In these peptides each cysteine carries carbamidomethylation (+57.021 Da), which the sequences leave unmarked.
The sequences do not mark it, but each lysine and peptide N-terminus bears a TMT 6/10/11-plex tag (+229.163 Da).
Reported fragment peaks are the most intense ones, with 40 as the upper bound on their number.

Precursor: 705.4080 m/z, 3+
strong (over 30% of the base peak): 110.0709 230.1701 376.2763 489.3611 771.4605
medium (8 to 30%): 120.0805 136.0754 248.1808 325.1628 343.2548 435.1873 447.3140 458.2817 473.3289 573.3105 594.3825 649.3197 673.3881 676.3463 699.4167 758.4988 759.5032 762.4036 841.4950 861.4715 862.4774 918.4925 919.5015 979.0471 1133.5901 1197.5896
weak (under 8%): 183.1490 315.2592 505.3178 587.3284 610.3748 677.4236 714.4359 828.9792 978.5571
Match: LDN[Deamidated]NKELSFFAK
Confidence: confident, 98%
Not ruled out: nothing close
Molecular formula: C89[13C]12H159N18[15N]3O27 | Theoretical neutral mass: 2113.2028 Da | Mass error: -0.3 ppm | Intensity explained: 46% | Species: Felis catus | Precursor neutral mass: 2113.202 Da
Interpreted peaks: {"y1+": 376.28, "y2+": 447.31, "y3+": 594.38, "y8++": 714.44, "y9++": 771.46, "y10++": 828.98, "b1+": 343.25, "b2+": 458.28, "b3+": 573.31, "b6++": 587.33, "a1+": 315.26, "imm(F)": 120.08, "cleaved tag": 230.17}

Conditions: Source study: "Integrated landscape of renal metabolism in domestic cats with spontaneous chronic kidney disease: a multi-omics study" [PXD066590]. The sample under study is from Felis catus. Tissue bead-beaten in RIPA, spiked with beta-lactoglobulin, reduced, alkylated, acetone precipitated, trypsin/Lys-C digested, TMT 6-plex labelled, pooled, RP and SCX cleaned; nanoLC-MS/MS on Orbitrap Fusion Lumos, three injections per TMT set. Sample conditions: material: kidney cortex. Protease: trypsin. The instrument in this experiment was Orbitrap Fusion Lumos.